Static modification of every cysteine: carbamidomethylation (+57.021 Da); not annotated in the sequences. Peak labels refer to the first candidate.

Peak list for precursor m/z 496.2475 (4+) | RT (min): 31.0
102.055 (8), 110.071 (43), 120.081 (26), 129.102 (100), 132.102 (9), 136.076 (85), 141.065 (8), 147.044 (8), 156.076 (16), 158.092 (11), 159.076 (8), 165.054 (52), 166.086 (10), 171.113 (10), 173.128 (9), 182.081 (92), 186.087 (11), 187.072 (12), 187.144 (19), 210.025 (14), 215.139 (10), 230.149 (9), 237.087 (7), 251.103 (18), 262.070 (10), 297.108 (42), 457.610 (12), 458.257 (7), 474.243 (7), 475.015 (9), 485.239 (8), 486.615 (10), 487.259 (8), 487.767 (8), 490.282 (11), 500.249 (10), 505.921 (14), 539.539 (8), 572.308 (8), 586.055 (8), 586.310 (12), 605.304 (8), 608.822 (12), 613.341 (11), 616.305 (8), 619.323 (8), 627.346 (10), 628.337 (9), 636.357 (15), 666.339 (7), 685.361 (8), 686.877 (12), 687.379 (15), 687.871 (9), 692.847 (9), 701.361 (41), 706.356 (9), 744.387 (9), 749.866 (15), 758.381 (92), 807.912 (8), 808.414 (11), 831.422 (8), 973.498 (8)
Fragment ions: y1 = 182.08 | y2 = 297.11 | b2 = 186.09 | b10²⁺ = 608.82 | b12²⁺ = 701.36 | b13²⁺ = 758.38 | b13³⁺ = 505.92 | b14²⁺ = 807.91 | b12-NH3²⁺ = 692.85 | b13-NH3²⁺ = 749.87 | a2 = 158.09 | int. AD-CO = 159.08 | int. VA = 171.11 | int. AD = 187.07 | immonium E = 102.06 | immonium H = 110.07 | immonium Y = 136.08 | b14²⁺ iso1 = 808.41
What it could be:
1. NAEVHRKHIMGQNVADY (confidence 0.90)
Formula: C84H132N28O26S
Calculated mass: 1980.9588 Da
Precursor mass error: +1.0 ppm
Bond coverage: 7 of 16
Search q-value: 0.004
From protein: Large ribosomal subunit protein uL18 (RPL5, P46777)
Protein positions: 191-207
Measured neutral mass: 1980.961 Da

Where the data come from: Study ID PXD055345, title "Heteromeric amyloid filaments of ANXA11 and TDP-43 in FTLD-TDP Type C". Organism: Homo sapiens. Recorded for this sample: material: prefrontal cortex, sarkosyl-insoluble filament extract; clinical group: FTLD-TDP type C; extract: sarkosyl-insoluble, chymotrypsin digest; fraction: 4. enzyme=chymotrypsin. MS instrument: Q Exactive Plus | fragmentation: HCD.